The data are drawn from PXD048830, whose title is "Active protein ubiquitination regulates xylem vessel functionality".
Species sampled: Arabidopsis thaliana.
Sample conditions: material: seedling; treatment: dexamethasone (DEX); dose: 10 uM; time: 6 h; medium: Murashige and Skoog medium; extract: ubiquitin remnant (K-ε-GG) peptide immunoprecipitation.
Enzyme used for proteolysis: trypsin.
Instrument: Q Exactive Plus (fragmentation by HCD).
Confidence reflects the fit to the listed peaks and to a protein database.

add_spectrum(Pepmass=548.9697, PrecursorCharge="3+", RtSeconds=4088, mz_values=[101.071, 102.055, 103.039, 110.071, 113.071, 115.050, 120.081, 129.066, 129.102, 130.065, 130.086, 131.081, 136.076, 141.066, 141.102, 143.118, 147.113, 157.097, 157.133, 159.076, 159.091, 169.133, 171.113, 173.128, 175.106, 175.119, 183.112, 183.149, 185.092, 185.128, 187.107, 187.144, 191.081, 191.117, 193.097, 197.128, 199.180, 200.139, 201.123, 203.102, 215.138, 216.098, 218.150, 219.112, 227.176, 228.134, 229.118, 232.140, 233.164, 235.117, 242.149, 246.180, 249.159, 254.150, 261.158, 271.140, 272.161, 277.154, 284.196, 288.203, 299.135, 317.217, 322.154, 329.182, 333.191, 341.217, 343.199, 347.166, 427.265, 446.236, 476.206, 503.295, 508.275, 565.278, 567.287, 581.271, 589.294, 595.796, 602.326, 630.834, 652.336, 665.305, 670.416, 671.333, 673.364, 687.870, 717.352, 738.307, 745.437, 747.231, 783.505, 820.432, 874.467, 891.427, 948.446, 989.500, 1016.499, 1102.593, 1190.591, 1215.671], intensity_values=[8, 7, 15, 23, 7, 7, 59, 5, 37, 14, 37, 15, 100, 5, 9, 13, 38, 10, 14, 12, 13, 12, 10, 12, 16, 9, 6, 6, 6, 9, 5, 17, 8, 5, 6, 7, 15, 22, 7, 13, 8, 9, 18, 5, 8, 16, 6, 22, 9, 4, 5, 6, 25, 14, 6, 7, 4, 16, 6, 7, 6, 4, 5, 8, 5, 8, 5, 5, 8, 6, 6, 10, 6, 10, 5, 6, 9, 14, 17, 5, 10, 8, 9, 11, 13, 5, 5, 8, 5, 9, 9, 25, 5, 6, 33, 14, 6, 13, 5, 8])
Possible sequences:
1. TTNILLDEK[+114.0429]WVAK (99%)
Formula: C74H121N19O23; Monoisotopic mass: 1643.8883 Da; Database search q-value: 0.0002; Precursor neutral mass: 1643.887 Da
Identified fragments:
- imm. E, 102.06
- y(1)-H2O+, 129.10
- y(1)-NH3+, 130.09
- y(1)+, 147.11
- imm. W, 159.09
- a(2)+, 175.11
- b(2)-H2O+, 185.09
- y(2)-H2O+, 200.14
- y(2)-NH3+, 201.12
- b(2)+, 203.10
- y(2)+, 218.15
- b(3)-H2O+, 299.14
- y(3)+, 317.22
- y(4)+, 503.30
- y(5)+, 745.44
- y(6)+, 874.47
- y(7)+, 989.50
- y(8)+, 1102.59
- y(9)+, 1215.67